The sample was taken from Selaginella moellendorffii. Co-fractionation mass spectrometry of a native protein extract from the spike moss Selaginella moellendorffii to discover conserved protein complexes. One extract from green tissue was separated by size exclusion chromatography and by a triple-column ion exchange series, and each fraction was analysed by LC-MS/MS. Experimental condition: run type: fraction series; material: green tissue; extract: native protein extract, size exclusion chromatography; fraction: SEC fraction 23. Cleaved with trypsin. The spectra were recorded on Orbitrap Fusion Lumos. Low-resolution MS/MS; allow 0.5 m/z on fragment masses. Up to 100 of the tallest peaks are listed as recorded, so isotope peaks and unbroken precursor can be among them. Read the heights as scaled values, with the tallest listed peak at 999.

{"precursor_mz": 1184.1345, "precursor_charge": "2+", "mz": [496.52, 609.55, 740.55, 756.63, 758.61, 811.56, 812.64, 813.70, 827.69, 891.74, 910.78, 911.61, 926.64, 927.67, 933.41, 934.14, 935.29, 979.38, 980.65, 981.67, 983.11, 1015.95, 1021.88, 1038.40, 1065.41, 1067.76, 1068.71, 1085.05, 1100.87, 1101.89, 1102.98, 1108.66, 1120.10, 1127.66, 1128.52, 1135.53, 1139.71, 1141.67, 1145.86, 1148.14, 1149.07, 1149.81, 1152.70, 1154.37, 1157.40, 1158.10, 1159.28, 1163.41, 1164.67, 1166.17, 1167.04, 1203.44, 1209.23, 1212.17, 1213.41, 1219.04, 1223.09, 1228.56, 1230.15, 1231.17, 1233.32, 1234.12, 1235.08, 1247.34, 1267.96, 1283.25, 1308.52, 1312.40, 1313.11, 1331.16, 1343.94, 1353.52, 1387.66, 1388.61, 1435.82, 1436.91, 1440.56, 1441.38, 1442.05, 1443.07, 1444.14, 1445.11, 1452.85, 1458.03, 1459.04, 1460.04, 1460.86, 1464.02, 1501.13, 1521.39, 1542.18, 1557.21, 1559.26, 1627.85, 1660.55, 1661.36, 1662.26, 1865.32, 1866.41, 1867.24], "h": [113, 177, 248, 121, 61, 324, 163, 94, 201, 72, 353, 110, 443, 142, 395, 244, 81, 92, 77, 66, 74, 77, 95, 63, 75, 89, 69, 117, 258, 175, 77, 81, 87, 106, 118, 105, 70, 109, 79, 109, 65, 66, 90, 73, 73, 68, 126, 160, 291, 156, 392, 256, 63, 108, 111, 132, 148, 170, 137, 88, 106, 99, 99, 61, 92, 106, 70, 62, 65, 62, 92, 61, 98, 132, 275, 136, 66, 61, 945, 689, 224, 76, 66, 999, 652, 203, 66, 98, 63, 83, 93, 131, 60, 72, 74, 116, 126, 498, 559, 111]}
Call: [+42.0106]-ASPVVLMAVPM[+15.9949]LPDLELALDSK
Match probability: 90%
Elemental formula: C106H179N23O33S2 | Calculated monoisotopic mass: 2366.2477 Da | Precursor error: +2.8 ppm | Explained intensity: 24% | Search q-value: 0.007 | Precursor neutral mass: 2366.254 Da | Residues whose order the peaks leave open: A1-V5, P10-L12, P13-K22
Fragment assignments: 496.52 -> b5; 609.55 -> b6; 740.55 -> b7; 758.61 -> y7-NH3; 811.56 -> b8; 812.64 -> b8 iso1; 910.78 -> b9; 911.61 -> b9 iso1; 1100.87 -> y10; 1101.89 -> y10 iso1; 1267.96 -> b12; 1343.94 -> y12-NH3; 1458.03 -> y13; 1459.04 -> y13 iso1; 1557.21 -> y14